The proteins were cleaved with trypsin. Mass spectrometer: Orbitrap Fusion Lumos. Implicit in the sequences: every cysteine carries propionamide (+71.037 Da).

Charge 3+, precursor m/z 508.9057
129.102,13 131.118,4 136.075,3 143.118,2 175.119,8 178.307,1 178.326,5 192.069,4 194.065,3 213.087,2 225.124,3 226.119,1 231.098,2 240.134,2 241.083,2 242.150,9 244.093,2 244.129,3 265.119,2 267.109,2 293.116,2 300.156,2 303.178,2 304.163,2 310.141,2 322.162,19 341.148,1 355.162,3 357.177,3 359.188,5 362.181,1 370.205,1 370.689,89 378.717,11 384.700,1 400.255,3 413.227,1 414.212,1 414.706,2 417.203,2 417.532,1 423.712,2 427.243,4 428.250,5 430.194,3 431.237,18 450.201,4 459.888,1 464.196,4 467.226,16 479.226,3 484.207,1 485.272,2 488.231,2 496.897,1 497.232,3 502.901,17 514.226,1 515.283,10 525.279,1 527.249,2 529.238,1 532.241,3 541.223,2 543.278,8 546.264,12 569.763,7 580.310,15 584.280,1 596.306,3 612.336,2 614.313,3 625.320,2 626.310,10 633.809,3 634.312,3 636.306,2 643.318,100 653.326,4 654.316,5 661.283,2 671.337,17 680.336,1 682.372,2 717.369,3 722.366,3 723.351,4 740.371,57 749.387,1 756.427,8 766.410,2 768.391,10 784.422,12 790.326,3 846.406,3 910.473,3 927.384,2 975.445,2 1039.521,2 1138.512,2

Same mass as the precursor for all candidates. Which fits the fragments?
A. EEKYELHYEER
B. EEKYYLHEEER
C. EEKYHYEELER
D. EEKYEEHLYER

Answer: D
b and y ions matched: 9 for A, 7 for B, 7 for C and 13 for D.

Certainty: almost certain
Annotated peaks:
175.119 y1 +R
304.163 y2 +E
467.226 y3 +Y
580.310 y4 +L
717.369 y5 +H
359.188 y5^2
846.406 y6 +E
423.712 y6^2
975.445 y7 +E
488.231 y7^2
1138.512 y8 +Y
569.763 y8^2
633.809 y9^2 +K
450.201 y3-NH3
414.706 y6-H2O^2
479.226 y7-H2O^2
241.083 b2-H2O
532.241 b4-H2O
661.283 b5-H2O
790.326 b6-H2O
927.384 b7-H2O
464.196 b7-H2O^2
231.098 a2
502.901 precursor-H2O^3
136.075 immonium Y
634.312 y9^2 13C